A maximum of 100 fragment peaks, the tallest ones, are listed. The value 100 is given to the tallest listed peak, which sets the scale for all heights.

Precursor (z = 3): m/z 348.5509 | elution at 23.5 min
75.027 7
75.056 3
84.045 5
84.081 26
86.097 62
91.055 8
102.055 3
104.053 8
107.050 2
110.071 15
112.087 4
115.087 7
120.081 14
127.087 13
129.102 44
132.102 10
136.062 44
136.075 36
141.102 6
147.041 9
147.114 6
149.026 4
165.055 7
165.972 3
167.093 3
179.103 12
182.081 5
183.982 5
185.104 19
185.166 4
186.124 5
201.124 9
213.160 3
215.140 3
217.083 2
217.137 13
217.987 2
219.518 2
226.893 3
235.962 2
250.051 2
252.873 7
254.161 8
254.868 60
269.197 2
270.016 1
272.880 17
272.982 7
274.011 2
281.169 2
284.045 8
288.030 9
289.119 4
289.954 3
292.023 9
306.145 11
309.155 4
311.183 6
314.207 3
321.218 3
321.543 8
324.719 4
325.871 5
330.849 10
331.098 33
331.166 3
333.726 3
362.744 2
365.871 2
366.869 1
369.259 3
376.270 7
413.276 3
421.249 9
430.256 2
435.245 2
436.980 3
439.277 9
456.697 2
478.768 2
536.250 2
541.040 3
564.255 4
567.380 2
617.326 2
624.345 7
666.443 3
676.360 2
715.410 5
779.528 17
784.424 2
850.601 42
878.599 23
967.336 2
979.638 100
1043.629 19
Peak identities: 254.161 (b2); 311.183 (b3); 439.277 (b4); 567.380 (b5); 666.443 (b6); 333.726 (b6++); 779.528 (b7); 878.599 (b8); 102.055 (y1-CH4SO); 201.124 (y2-CH4SO); 314.207 (y3-CH4SO); 413.276 (y4-CH4SO); 324.719 (b6-H2O++); 850.601 (a8); 84.081 (immonium K-NH3); 86.097 (immonium L/I); 104.053 (immonium M); 112.087 (immonium R-NH3)
Best hit: RPGKKVLVM(ox), 99%
Backbone bonds with an ion: 7 of 8
Taxon: Homo sapiens
Neutral mass: 1042.631 Da
Residues the ladder does not order: R1-P2

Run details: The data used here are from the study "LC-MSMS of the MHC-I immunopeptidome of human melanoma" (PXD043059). The sample analysed here came from Homo sapiens. The sample: extract: MHC class I immunoprecipitated peptides. The analysis was done without digesting the sample with a protease. The measurements were made on orbitrap.